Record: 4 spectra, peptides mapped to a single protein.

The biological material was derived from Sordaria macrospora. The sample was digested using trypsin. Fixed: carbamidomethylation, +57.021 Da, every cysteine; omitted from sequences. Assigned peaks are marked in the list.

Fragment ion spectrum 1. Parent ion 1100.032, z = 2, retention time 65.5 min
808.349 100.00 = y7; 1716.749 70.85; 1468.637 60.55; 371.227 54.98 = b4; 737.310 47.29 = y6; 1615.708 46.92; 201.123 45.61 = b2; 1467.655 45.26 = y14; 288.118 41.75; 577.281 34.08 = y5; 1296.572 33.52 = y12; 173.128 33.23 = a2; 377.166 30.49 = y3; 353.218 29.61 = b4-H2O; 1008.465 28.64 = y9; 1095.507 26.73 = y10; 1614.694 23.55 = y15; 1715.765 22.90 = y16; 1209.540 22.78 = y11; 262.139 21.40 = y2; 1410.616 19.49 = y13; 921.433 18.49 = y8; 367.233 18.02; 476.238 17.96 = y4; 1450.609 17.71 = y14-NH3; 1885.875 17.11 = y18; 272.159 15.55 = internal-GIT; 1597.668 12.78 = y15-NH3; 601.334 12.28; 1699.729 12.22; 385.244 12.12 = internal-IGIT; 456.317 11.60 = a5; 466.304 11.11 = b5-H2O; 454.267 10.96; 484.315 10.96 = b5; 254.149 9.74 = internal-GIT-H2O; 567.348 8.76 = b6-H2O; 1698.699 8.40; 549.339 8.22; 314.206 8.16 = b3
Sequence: TVIGITFGNSNSSIACTVDDK [almost certain]

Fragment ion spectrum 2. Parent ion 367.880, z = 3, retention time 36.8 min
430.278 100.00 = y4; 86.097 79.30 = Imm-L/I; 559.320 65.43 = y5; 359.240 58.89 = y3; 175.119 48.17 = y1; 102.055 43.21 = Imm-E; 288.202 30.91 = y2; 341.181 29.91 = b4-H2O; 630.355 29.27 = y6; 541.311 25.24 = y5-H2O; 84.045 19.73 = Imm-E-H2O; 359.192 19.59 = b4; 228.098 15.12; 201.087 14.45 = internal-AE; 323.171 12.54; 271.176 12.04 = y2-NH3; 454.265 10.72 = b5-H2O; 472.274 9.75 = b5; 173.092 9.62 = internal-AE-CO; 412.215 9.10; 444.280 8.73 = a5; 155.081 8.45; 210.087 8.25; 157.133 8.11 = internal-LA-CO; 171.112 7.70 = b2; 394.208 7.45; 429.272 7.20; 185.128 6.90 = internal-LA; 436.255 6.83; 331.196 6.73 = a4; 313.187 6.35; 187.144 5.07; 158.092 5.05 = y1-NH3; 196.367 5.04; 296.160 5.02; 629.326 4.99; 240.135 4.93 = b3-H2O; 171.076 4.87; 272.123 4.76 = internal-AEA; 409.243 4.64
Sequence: IGSTLAEAAIR [almost certain]

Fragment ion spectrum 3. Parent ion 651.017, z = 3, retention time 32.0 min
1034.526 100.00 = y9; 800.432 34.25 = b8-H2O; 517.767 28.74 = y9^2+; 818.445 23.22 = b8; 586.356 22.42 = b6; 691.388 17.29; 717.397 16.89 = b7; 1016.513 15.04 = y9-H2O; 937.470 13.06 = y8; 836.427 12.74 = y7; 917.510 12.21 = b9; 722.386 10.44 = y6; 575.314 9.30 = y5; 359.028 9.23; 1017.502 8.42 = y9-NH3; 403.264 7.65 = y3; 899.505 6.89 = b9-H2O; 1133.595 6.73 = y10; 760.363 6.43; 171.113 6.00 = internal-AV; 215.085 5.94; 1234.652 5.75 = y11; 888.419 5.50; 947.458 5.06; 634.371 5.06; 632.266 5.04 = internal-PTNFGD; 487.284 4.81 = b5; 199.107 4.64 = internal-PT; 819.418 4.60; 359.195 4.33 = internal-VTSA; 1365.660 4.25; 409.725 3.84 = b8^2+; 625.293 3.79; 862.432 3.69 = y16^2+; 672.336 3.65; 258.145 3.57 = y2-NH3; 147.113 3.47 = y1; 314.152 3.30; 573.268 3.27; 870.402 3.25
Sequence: KVTSAVMTVPTNFGDKQK [almost certain]

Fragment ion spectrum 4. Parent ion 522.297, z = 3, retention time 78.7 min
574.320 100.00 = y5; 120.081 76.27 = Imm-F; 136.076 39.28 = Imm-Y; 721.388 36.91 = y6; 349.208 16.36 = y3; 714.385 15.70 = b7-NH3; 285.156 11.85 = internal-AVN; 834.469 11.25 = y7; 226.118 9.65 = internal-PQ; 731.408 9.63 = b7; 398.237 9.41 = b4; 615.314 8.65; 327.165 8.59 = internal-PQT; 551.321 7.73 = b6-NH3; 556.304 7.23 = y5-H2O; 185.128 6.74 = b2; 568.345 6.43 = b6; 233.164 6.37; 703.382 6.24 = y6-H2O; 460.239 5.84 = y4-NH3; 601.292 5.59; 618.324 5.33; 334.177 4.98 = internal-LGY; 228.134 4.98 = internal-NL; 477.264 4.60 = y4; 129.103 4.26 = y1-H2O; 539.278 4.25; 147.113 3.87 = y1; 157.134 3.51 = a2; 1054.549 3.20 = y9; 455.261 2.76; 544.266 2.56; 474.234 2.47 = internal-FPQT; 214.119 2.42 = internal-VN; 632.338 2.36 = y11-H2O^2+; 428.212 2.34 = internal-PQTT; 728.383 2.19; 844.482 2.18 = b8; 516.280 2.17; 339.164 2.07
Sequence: IAVNLGYLFPQTTK [almost certain]

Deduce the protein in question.
Ribosome-associated complex subunit SSZ1 (SMACR_01370, A0A8S8ZW18).

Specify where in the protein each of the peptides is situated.
TVIGITFGNSNSSIACTVDDK (14-34), KVTSAVMTVPTNFGDKQK (147-164), IAVNLGYLFPQTTK (356-369), IGSTLAEAAIR (522-532).

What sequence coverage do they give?
Covered: 64 of 571 residues = 11%.